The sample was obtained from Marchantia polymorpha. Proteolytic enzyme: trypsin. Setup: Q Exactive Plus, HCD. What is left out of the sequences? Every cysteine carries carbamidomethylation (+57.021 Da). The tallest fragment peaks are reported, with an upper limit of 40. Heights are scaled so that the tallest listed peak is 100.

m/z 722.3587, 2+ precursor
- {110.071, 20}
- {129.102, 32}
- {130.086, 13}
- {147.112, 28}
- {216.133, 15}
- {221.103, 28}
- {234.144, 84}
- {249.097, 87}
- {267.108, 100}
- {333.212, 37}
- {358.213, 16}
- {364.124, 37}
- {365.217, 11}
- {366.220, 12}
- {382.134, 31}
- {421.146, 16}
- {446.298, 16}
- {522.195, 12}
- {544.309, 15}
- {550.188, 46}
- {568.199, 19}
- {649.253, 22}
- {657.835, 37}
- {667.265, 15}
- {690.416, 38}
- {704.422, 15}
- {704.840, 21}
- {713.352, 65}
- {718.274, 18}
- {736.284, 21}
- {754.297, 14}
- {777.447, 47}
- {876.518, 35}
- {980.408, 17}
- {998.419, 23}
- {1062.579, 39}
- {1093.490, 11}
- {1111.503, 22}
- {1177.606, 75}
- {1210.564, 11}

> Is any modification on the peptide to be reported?
None.

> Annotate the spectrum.
y1 +K (147.112) | y2 +S (234.144) | y3 +V (333.212) | y4 +L (446.298) | y6 +PF (690.416) | y7 +S (777.447) | y8 +V (876.518) | y10 +GE (1062.579) | y11 +D (1177.606) | y12(2+) +H (657.835) | b2 +EH (267.108) | b3 +D (382.134) | b5 +GE (568.199) | b6 +V (667.265) | b7 +S (754.297) | b9 +PF (998.419) | b10 +L (1111.503) | b11 +V (1210.564) | y1-H2O (129.102) | y1-NH3 (130.086) | y2-H2O (216.133) | b2-H2O (249.097) | b3-H2O (364.124) | b4-H2O (421.146) | b5-H2O (550.188) | b6-H2O (649.253) | b7-H2O (736.284) | b9-H2O (980.408) | b10-H2O (1093.490) | p-H2O(2+) (713.352) | internal-PFL (358.213) | internal-PFLVS (544.309) | H immonium (110.071)

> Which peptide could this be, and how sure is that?
#1 EHDGEVSPFLVSK: 99%

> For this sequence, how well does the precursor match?
Using the theoretical m/z of 722.3594, one obtains an error of -0.9 ppm.

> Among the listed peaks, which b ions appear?
b2, b3, b5, b6, b7, b9, b10 and b11.